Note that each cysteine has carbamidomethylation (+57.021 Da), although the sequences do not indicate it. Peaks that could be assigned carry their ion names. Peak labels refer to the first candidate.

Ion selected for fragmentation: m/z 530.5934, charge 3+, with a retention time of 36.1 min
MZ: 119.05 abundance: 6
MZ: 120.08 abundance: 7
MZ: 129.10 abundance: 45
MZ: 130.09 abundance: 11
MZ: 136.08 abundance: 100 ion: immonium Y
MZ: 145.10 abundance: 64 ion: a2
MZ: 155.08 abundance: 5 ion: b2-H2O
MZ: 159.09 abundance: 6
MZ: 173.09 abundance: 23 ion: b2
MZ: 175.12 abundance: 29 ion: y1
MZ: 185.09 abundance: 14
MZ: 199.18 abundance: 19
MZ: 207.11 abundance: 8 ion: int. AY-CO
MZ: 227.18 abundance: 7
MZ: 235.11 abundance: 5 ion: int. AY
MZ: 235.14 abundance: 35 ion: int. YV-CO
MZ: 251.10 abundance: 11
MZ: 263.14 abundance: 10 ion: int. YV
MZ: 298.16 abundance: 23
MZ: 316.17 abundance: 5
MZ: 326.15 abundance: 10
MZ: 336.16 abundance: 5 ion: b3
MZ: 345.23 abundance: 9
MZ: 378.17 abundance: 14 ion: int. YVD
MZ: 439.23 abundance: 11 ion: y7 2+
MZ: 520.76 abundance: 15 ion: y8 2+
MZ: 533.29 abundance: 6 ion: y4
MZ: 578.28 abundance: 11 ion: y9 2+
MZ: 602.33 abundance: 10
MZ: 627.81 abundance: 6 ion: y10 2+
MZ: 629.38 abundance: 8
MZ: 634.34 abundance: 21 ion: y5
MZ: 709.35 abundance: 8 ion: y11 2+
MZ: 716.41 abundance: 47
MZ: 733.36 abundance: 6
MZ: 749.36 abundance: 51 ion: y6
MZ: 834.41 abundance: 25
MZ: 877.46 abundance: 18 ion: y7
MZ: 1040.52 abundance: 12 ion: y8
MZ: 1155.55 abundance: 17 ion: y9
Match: TAYVDYKDTNMLR (prob. 99%)
Mods: none
Explained intensity: 64%
Bond coverage: 9 of 12
Organism: Streptomyces peucetius
Neutral mass: 1588.758 Da

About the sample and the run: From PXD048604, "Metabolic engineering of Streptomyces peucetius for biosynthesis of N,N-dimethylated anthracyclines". Sampled organism(s): Streptomyces peucetius subsp. caesius. Proteins were cut into peptides with trypsin. The spectra come from Q Exactive HF, and fragmentation was by HCD.